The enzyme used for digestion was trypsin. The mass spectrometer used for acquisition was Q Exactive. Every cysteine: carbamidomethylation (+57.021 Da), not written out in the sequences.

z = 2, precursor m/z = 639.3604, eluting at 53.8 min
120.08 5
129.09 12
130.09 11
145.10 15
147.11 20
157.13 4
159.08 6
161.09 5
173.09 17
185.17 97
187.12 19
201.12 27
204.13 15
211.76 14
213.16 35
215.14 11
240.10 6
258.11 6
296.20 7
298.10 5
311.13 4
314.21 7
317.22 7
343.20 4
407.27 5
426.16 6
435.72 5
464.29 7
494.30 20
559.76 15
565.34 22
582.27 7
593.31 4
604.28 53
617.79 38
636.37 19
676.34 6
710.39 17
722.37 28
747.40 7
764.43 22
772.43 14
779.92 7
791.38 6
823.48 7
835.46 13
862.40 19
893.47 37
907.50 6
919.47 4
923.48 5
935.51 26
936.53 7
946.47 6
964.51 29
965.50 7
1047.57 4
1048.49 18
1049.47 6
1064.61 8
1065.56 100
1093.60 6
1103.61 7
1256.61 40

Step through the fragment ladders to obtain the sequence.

The 2+ precursor ion, m/z 639.3604, has neutral mass 1276.706 Da.

Starting from water plus a proton (19.018), the y series reads from the C-terminus:
y1 147.11: +128.09 = K
y3 407.27: +260.16 = a gap that fits F + L/I (order open)
y4 494.30: +87.03 = S
y5 565.34: +71.04 = A
y6 636.37: +71.03 = A
y7 764.43: +128.06 = Q
y8 893.47: +129.04 = E
y9 964.51: +71.04 = A
y10 1065.56: +101.05 = T
MH+ exceeds the last y ion by 212.15, corresponding to a gap that fits L/I + V (order open)

Starting from a proton (1.007), the b series reads from the N-terminus:
b2 213.16: +212.15 = a gap that fits L/I + V (order open)
b3 314.21: +101.05 = T

The steps fix <gap 212.15>TAEQAAS<gap 260.16>K, where a mass stands for residues that they leave open.

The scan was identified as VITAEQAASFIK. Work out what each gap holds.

VI weighs 212.152, for the gap of 212.15.
FI weighs 260.152, for the gap of 260.16.
Whole peptide: calculated 1276.703 Da, measured 1276.706.

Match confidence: 99%
Fragment assignments:
120.08,imm F
130.09,y(1)-NH3
145.10,internal TA-CO
147.11,y(1)
159.08,internal AS
173.09,internal TA
185.17,a(2)
213.16,b(2)
215.14,internal IT
240.10,internal EQ-H2O
258.11,internal EQ
296.20,b(3)-H2O
314.21,b(3)
407.27,y(3)
494.30,y(4)
565.34,y(5)
636.37,y(6)
747.40,y(7)-NH3
764.43,y(7)
893.47,y(8)
964.51,y(9)
1065.56,y(10)
Apparently also in the isolation window: EGEQIEEFLGK (2+, m/z 639.82): y(2) 204.13, y(3) 317.22, y(4) 464.29, y(6) 722.37, y(7) 835.46